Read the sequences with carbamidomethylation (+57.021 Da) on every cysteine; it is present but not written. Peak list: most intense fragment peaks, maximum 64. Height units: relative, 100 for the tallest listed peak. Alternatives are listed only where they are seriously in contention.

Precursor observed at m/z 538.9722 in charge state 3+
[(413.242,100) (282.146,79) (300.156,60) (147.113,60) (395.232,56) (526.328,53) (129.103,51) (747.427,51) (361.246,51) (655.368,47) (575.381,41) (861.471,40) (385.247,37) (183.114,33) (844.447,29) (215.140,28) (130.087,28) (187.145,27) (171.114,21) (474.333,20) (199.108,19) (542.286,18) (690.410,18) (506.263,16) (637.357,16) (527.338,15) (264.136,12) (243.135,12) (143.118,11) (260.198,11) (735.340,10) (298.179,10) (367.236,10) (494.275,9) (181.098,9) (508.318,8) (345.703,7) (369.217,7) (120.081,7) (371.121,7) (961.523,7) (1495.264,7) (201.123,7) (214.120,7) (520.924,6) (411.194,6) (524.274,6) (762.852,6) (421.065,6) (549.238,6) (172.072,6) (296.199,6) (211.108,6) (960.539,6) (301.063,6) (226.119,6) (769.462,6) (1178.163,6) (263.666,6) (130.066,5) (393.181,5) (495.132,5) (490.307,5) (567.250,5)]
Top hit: PTTIIEVNGDTITIK (confidence 99%)
PTMs: none | Monoisotopic mass: 1613.8876 Da | Precursor error: +4.4 ppm | Explained intensity: 77% | Cleavages seen: 13 of 14 | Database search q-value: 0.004
Fragment matches: {"147.113": "y1", "260.198": "y2", "361.246": "y3", "474.333": "y4", "575.381": "y5", "690.410": "y6", "345.703": "y6++", "747.427": "y7", "861.471": "y8", "960.539": "y9", "199.108": "b2", "300.156": "b3", "413.242": "b4", "526.328": "b5", "655.368": "b6", "129.103": "y1-H2O", "130.087": "y1-NH3", "844.447": "y8-NH3", "181.098": "b2-H2O", "282.146": "b3-H2O", "395.232": "b4-H2O", "508.318": "b5-H2O", "637.357": "b6-H2O", "171.114": "a2", "385.247": "a4", "172.072": "int(NG)", "187.145": "int(TI-CO)", "214.120": "int(VN)", "215.140": "int(TI)", "243.135": "int(IE)"}

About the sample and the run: Proteins were proteolysed with trypsin. Acquisition was done on Q Exactive HF.